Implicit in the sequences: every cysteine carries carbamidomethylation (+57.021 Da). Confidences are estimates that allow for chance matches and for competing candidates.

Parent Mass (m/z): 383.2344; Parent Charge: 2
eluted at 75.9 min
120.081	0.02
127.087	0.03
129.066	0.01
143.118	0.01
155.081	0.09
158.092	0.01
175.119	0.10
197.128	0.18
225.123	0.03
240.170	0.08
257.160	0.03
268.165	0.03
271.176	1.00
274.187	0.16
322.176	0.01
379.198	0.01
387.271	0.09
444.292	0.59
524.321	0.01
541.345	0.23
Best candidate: [Gln->pyro-Glu]-QLPGIVR
Assignment confidence: 99%
Modified residues: cyclisation to pyroglutamate on the N-terminus; Molecular formula: C35H60N10O9; Precursor mass error: -0.3 ppm; Explained intensity: 96%; Bonds covered: 5 of 6; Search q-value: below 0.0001; Observed mass: 764.454 Da; Order not shown by the fragments: Q1-L2
What each peak is: 127.09 = internal-PG-CO; 155.08 = internal-PG; 158.09 = y1-NH3; 175.12 = y1; 197.13 = a2; 225.12 = b2; 257.16 = y2-NH3; 268.17 = internal-LPG; 271.18 = y5 2+; 274.19 = y2; 322.18 = b3; 379.20 = b4; 387.27 = y3; 444.29 = y4; 524.32 = y5-NH3; 541.35 = y5

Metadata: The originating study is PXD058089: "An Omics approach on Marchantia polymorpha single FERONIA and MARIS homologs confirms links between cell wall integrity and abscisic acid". The sample was prepared from Marchantia polymorpha. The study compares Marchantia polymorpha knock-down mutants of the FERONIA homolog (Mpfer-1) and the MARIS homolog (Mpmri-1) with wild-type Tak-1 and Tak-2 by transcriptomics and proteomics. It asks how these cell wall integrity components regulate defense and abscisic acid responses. The sample: run type: fraction series; material: thallus with rhizoids; pooled conditions: Tak-1, Tak-2, Mpfer-1, Mpmri-1; extract: strong cation exchange fractionation; fraction: SCX fraction 8. Digested with trypsin. For these measurements the instrument was Q Exactive Plus and fragmentation was done by HCD.